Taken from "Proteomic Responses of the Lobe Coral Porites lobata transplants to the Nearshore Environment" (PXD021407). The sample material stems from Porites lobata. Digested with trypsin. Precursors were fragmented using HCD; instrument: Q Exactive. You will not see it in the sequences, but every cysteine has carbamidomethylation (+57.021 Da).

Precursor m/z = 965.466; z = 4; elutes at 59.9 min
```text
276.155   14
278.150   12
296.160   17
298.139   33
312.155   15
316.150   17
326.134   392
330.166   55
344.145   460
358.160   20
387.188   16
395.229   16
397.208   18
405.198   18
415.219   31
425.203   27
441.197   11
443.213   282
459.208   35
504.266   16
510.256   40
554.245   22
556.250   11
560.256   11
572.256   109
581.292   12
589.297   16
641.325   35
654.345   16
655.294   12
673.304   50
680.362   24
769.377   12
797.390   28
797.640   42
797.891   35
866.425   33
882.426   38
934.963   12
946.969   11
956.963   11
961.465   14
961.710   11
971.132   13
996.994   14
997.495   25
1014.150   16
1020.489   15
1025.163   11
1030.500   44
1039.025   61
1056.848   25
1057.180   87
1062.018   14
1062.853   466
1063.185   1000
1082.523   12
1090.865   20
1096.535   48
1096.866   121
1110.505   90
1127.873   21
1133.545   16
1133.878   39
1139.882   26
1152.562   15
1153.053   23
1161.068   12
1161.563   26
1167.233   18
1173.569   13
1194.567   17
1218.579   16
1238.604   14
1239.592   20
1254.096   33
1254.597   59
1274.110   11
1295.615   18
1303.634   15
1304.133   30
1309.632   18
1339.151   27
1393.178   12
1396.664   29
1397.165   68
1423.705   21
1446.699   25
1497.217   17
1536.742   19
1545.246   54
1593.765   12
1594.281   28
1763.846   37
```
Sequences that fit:
1) [+42.0106]-ATEVETPPTVDAVADQAETKPEEVAKPEENHVEEK [confident]
Chemical formula: C164H260N42O65
Theoretical neutral mass: 3857.8331 Da
Explained intensity: 82%
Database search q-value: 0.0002
Taxon: Porites lobata
Precursor neutral mass: 3857.835 Da
Identified fragments: 276.16 y2 | 278.15 internal TPP-18 | 296.16 internal TPP | 312.16 internal TEV-18 | 316.15 a3 | 326.13 b3-18 | 330.17 internal TEV | 344.15 b3 | 358.16 internal EVE | 387.19 y3-18 | 395.23 internal PPTV | 397.21 internal TPPT | 405.20 y3 | 415.22 a4 | 425.20 b4-18 | 443.21 b4 | 459.21 internal TEVE | 504.27 y4 | 510.26 internal PPTVD | 554.25 b5-18 | 572.26 b5 | 581.29 internal PPTVDA | 641.33 y5 | 654.35 internal PEEVAK | 655.29 b6-18 | 673.30 b6 | 769.38 y13(2+) | 882.43 y15(2+) | 996.99 y17(2+) | 997.50 y17(2+) isotope | 1030.50 y28(3+) | 1062.85 y29(3+) | 1063.19 y29(3+) isotope | 1096.54 y30(3+) | 1096.87 y30(3+) isotope | 1110.51 y9 | 1161.07 y20(2+) | 1161.56 y20(2+) isotope | 1218.58 y21(2+) | 1238.60 y10 | 1254.10 y22(2+) | 1254.60 y22(2+) isotope | 1303.63 y23(2+) | 1304.13 y23(2+) isotope | 1309.63 y11 | 1339.15 y24(2+) | 1396.66 y25(2+) | 1397.17 y25(2+) isotope | 1423.71 b14 | 1536.74 y28-17(2+) | 1545.25 y28(2+) | 1593.77 y29(2+) | 1763.85 y15